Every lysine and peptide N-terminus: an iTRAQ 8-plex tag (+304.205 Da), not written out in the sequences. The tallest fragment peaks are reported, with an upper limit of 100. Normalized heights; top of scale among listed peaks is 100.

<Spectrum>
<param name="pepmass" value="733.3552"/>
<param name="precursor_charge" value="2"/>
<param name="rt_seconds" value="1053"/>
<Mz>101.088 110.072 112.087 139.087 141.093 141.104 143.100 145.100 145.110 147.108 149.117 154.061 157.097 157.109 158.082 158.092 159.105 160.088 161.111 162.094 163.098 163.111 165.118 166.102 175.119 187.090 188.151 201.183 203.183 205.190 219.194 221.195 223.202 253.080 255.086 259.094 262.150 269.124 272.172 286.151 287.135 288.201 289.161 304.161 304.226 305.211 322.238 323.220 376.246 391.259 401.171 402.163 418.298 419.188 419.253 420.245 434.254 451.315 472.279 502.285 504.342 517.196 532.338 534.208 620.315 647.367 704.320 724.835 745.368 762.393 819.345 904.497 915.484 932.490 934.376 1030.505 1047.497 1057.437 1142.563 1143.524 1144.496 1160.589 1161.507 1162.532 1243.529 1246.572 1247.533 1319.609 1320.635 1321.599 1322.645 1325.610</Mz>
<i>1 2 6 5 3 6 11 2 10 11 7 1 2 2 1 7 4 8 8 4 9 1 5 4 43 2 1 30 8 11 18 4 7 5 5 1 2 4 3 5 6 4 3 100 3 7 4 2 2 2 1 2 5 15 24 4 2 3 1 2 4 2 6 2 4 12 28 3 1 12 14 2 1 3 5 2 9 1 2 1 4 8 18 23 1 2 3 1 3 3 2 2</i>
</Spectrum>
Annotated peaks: [(175.119, "y1"), (304.161, "y2"), (419.188, "y3"), (534.208, "y4"), (704.320, "y6"), (819.345, "y7"), (934.376, "y8"), (419.253, "b1"), (532.338, "b2"), (647.367, "b3"), (762.393, "b4"), (932.490, "b6"), (157.109, "y1-H2O"), (158.092, "y1-NH3"), (286.151, "y2-H2O"), (287.135, "y2-NH3"), (401.171, "y3-H2O"), (402.163, "y3-NH3"), (745.368, "b4-NH3"), (1030.505, "b7-NH3"), (391.259, "a1"), (504.342, "a2"), (904.497, "a6"), (724.835, "parent-NH3^2+"), (112.087, "immonium R-NH3"), (305.211, "whole tag")]
Call: NLDDGLDDER - 70%; or NLDDGIDDER - 30%
I/L variants: identical fragment masses.
Observed mass: 1464.696 Da

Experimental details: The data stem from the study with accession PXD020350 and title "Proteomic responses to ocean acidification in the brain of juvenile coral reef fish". organism=Acanthochromis polyacanthus. Conditions of this sample: material: whole brain; time: juvenile, 5 weeks old; extract: protein, tryptic peptides, SCX fractionated; mixed channels: control and elevated CO2 (short-term, long-term, inter-generational) for sensitive and tolerant parental phenotypes. Digestion protease: trypsin. Measured on Q Exactive HF.